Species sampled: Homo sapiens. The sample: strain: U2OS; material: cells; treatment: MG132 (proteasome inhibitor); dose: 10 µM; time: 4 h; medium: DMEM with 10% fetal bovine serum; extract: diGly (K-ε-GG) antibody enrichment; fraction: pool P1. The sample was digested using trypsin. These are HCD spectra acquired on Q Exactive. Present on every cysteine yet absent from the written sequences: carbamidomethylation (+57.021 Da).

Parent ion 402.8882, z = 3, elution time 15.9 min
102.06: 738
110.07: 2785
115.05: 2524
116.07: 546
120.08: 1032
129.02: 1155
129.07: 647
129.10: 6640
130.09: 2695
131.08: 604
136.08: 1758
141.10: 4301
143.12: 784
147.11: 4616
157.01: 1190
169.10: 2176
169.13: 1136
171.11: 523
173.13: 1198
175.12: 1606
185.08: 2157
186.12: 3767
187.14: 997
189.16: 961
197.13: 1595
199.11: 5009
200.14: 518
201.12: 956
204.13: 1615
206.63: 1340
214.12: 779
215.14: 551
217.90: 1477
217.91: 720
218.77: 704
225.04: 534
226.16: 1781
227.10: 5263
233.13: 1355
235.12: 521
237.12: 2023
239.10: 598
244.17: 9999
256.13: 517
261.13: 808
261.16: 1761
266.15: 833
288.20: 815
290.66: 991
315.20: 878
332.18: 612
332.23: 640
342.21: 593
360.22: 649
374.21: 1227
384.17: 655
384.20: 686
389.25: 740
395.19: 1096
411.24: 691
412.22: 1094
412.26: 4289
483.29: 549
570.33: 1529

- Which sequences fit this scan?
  {"PEPAK(gg)SAPAPK": 0.99}

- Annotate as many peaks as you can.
  244.17 (y2) | 129.10 (y1-H2O) | 227.10 (b2) | 199.11 (a2) | 147.11 (y1) | 412.26 (y4) | 130.09 (y1-NH3) | 226.16 (y2-H2O) | 570.33 (y6) | 206.63 (y4++) | 395.19 (b4) | 315.20 (y3) | 266.15 (int PAP) | 102.06 (imm. E) | 411.24 (int PAK(gg)) | 483.29 (y5) | 256.13 (int SAP)

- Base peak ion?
  m/z 244.17 corresponds to y2, i.e. the last 2 residues (PK), charge 1+.